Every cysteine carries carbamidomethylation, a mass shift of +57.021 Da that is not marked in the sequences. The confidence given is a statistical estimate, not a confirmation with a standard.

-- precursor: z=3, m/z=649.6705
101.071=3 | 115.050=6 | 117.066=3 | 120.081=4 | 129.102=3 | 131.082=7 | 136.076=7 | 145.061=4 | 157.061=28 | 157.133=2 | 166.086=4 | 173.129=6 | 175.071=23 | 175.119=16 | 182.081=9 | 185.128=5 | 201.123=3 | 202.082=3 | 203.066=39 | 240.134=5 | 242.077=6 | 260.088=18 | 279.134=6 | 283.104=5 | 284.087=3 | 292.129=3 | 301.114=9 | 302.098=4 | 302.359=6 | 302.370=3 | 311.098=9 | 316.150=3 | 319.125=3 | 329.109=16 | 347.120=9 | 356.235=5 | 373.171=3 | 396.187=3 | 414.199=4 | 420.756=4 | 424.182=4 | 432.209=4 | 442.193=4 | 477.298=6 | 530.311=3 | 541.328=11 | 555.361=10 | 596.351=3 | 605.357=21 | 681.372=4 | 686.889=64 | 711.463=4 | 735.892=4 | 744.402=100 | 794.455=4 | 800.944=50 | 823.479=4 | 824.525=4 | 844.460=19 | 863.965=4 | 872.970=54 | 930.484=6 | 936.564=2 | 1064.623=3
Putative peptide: SDGSLDYQQLERPAVIR
Estimated probability: 0.99
Modifications: none; Chemical formula: C83H135N25O29; Monoisotopic mass: 1945.9858 Da; Error: +2.0 ppm; Backbone bonds with an ion: 13 of 16; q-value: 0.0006; Species: Legionella pneumophila; Observed mass: 1945.990 Da; Residues whose order the peaks leave open: P13-I16
Assignments: y(1) at 175.119 | y(5) at 555.361 | y(6) at 711.463 | y(6)++ at 356.235 | y(7)++ at 420.756 | y(8)++ at 477.298 | y(9)++ at 541.328 | y(10)++ at 605.357 | y(11)++ at 686.889 | y(12)++ at 744.402 | y(13)++ at 800.944 | y(14)++ at 844.460 | y(15)++ at 872.970 | y(16)++ at 930.484 | b(2) at 203.066 | b(3) at 260.088 | b(4) at 347.120 | y(7)-NH3 at 823.479 | y(8)-NH3 at 936.564 | y(9)-NH3 at 1064.623 | y(10)-H2O++ at 596.351 | y(12)-NH3++ at 735.892 | y(15)-H2O++ at 863.965 | b(3)-H2O at 242.077 | b(4)-H2O at 329.109 | b(5)-H2O at 442.193 | a(2) at 175.071 | a(4) at 319.125 | internal GS-CO at 117.066 | internal GS at 145.061 | internal SL-CO at 173.129 | internal SL at 201.123 | internal YQ at 292.129 | internal SLD at 316.150 | internal DGSL at 373.171 | imm(Q) at 101.071 | imm(Y) at 136.076

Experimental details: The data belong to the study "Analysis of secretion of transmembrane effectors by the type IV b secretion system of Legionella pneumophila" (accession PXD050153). Source species: Legionella pneumophila. The sample was digested using trypsin. Tandem mass spectra were obtained on Q Exactive by means of HCD fragmentation.